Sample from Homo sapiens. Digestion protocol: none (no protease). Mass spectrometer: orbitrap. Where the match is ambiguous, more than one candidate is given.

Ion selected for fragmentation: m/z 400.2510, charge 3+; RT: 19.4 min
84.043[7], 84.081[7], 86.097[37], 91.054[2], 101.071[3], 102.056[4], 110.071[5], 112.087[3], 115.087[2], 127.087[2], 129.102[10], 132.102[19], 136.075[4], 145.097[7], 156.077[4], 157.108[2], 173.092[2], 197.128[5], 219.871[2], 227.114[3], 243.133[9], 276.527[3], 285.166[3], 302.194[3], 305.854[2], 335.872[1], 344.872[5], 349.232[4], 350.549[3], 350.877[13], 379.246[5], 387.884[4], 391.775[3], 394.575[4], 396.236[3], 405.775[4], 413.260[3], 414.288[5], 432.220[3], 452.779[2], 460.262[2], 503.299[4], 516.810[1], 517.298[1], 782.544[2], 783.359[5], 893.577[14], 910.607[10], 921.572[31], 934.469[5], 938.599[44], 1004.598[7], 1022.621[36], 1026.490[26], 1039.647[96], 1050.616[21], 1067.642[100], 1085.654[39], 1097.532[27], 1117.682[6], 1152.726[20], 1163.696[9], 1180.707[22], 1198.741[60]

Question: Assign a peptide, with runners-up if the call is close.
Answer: RQKKRLQEL (confidence 99%)

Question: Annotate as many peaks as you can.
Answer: 84.043 = Imm-E-H2O; 84.081 = Imm-K-NH3; 86.097 = Imm-L/I; 101.071 = Imm-Q; 102.056 = Imm-E; 112.087 = Imm-R-NH3; 132.102 = y1; 243.133 = y2-H2O; 285.166 = b2; 349.232 = b5++; 394.575 = precursor-NH3+++; 396.236 = b3-NH3; 405.775 = b6++; 413.260 = b3; 910.607 = a7; 921.572 = b7-NH3; 938.599 = b7; 1039.647 = a8; 1050.616 = b8-NH3; 1067.642 = b8; 1198.741 = precursor

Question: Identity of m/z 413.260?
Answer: At m/z 413.260 the ion is b3, which denotes the first 3 residues (RQK), charge 1+.

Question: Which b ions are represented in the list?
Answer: b2, b3, b5, b6, b7 and b8.

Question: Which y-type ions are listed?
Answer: y1.

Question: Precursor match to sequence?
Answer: The error is +0.5 ppm relative to the theoretical m/z of 400.2508.